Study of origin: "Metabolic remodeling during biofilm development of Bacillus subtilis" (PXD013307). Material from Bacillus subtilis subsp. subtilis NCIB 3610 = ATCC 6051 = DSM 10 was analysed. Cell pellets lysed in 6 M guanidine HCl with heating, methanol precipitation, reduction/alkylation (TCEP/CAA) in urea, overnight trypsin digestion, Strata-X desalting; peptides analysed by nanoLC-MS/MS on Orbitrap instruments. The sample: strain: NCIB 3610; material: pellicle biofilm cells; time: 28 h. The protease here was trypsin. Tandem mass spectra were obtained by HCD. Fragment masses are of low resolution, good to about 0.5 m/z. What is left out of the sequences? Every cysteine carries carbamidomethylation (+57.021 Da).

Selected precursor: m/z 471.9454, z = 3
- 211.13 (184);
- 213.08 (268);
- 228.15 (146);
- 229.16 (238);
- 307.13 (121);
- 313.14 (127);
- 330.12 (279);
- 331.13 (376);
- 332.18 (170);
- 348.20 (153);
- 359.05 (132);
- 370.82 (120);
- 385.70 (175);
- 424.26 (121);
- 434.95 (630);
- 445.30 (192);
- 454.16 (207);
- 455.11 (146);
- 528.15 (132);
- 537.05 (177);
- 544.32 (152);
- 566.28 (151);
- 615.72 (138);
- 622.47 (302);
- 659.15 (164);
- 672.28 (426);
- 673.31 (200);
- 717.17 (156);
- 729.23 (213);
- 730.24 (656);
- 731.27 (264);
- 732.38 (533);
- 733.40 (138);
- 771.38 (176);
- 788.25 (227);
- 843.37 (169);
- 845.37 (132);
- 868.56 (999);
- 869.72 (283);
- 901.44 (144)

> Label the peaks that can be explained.
y3 +GKK = 332.18, y4 +I = 445.30, y5 +V = 544.32, y7 +GA = 672.28, y8 +V = 771.38, y9 +P = 868.56, y9²⁺ = 434.95, y11²⁺ +GF = 537.05, y13²⁺ +GN = 622.47, b3 +GLG = 228.15, b7-H2O²⁺ = 313.14, y7 isotope = 673.31, y9 isotope = 869.72

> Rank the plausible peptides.
GLGNGFPVGAVIGKK
Match probability: 99%
Could also be: -

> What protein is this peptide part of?
Acetylornithine aminotransferase (argD, P36839), residues 238 to 252.

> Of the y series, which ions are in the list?
y3, y4, y5, y7, y8, y9, y11 and y13.

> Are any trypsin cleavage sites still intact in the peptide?
1 (after K14).